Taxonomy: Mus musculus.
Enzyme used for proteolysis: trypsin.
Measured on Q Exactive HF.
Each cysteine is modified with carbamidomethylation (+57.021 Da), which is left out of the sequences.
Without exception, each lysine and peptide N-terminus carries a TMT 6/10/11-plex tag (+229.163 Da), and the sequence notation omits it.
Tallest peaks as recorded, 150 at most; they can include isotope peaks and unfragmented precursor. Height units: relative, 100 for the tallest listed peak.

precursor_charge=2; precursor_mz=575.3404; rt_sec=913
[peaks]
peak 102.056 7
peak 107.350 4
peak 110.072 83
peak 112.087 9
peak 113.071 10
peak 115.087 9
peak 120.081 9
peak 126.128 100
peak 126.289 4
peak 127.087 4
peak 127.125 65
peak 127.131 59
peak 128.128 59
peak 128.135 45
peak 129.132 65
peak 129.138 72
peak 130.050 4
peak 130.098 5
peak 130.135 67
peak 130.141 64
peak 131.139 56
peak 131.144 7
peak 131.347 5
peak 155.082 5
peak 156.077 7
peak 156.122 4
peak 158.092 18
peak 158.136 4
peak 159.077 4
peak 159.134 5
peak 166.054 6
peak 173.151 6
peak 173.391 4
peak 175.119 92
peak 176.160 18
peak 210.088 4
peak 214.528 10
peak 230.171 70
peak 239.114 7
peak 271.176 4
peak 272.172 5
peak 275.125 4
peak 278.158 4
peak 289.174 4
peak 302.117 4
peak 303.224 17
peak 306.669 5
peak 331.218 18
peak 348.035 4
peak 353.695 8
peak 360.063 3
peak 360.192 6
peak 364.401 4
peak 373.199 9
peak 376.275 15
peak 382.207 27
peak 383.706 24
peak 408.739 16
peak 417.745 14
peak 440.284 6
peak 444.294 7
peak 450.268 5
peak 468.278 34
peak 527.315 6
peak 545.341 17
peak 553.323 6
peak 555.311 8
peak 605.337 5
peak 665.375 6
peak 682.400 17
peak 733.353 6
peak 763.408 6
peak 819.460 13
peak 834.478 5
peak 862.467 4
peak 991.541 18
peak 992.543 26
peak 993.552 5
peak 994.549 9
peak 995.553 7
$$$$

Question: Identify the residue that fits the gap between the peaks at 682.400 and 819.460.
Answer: It works out to 137.060, which fits histidine (H) (residue mass 137.059).

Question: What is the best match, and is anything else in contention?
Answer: THHTGVIR
Posterior probability: 0.99

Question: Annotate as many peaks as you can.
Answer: 175.119 y(1), 444.294 y(4), 545.341 y(5), 682.400 y(6), 819.460 y(7), 331.218 b(1), 468.278 b(2), 605.337 b(3), 353.695 b(4)(2+), 763.408 b(5), 382.207 b(5)(2+), 862.467 b(6), 158.092 y(1)-NH3, 271.176 y(2)-NH3, 665.375 y(6)-NH3, 450.268 b(2)-H2O, 373.199 b(5)-H2O(2+), 303.224 a(1), 440.284 a(2), 834.478 a(6), 159.077 int TG, 239.114 int HT, 275.125 int HH, 110.072 imm H, 112.087 imm R-NH3, 230.171 intact tag, 126.128 tag reporter, 127.125 tag reporter, 127.131 tag reporter, 128.128 tag reporter, 128.135 tag reporter, 129.132 tag reporter, 129.138 tag reporter, 130.135 tag reporter, 130.141 tag reporter, 131.139 tag reporter, 131.144 tag reporter

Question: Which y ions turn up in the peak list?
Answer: y1, y4, y5, y6 and y7.

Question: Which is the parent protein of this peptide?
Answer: Iron-sulfur cluster assembly factor IBA57, mitochondrial (Iba57, Q8CAK1), residues 270 to 277.

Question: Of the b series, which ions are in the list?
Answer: b1, b2, b3, b4, b5 and b6.